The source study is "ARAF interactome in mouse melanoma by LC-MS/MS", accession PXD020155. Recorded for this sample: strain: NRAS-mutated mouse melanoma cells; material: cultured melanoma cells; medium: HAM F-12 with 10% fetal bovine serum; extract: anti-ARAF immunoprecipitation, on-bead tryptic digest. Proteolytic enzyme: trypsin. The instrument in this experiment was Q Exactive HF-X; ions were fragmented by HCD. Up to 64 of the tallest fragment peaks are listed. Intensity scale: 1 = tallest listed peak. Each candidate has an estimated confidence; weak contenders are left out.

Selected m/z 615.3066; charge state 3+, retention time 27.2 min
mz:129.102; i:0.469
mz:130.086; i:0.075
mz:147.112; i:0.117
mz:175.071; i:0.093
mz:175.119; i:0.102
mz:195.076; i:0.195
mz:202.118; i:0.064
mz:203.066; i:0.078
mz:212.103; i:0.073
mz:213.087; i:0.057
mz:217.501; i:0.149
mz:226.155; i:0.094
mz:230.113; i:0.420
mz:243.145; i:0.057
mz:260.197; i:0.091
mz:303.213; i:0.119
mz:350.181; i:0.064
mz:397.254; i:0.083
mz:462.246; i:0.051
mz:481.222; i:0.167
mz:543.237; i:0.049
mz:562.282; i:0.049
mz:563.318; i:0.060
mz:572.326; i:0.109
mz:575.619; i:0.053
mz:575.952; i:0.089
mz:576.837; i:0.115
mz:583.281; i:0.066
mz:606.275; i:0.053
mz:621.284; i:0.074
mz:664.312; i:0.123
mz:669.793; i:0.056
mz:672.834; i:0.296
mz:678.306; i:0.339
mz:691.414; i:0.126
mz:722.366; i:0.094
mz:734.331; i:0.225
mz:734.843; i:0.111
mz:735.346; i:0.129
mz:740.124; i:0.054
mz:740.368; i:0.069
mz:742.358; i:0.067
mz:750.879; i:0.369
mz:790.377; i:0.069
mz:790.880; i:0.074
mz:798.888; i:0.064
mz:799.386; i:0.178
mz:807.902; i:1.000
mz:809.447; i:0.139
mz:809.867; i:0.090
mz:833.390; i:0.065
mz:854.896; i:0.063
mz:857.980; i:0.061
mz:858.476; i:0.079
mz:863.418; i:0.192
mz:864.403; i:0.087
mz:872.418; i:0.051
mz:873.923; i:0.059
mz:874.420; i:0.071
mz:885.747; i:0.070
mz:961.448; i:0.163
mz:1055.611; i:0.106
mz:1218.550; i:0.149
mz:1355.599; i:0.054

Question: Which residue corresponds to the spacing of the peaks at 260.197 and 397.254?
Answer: The difference is 137.057, which corresponds to histidine (H), residue mass 137.059.

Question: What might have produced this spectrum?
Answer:
1. TQNGVSEREQNGFHIK (secure)

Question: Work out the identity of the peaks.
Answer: y_1 147.112, y_2 260.197, y_3 397.254, y_11++ 672.834, y_12++ 722.366, y_13++ 750.879, y_14++ 807.902, b_2 230.113, b_8 872.418, y_1-H2O 129.102, y_1-NH3 130.086, y_13-NH3++ 742.358, y_14-H2O++ 798.888, y_14-NH3++ 799.386, y_15-NH3++ 863.418, b_2-H2O 212.103, b_2-NH3 213.087, a_2 202.118

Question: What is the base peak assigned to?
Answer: Ion: y_14++. m/z: 807.902. Corresponds to the last 14 residues (NGVSEREQNGFHIK), charge 2+.

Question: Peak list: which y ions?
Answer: y1, y2, y3, y11, y12, y13 and y14.

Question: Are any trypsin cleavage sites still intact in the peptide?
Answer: 1, located after R8.